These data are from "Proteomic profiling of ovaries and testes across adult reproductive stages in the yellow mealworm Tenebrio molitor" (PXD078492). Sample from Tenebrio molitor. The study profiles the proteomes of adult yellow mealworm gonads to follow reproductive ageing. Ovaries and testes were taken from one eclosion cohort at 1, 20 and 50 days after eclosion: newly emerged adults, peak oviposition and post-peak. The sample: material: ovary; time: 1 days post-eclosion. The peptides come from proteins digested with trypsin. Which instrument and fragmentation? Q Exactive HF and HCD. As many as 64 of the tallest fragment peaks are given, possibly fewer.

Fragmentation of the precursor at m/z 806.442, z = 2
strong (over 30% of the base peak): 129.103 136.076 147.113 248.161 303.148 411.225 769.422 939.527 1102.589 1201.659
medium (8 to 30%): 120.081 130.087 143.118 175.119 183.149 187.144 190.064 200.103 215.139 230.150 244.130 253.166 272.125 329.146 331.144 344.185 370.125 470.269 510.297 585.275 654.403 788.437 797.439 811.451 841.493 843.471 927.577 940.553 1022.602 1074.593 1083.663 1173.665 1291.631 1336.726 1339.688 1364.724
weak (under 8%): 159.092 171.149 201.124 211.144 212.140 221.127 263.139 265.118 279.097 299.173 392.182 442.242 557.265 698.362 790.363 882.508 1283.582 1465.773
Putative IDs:
* IRD(cam)VIDLGYVYTK - 0.70
* none of these - 0.30
Observed mass: 1610.869 Da
Assigned peaks: 147.113 y1 | 248.161 y2 | 411.225 y3 | 510.297 y4 | 843.471 y7 | 442.242 b3 | 769.422 b6 | 882.508 b7 | 939.527 b8 | 470.269 b8^2 | 1102.589 b9 | 1201.659 b10 | 1364.724 b11 | 1465.773 b12 | 129.103 y1-18 | 130.087 y1-17 | 230.150 y2-18 | 253.166 b2-17 | 1074.593 a9 | 1173.665 a10 | 1336.726 a11 | 797.439 precursor-18^2 | 244.130 int. D(cam)V-28 | 263.139 int. YV | 265.118 int. YT | 272.125 int. D(cam)V | 136.076 immonium Y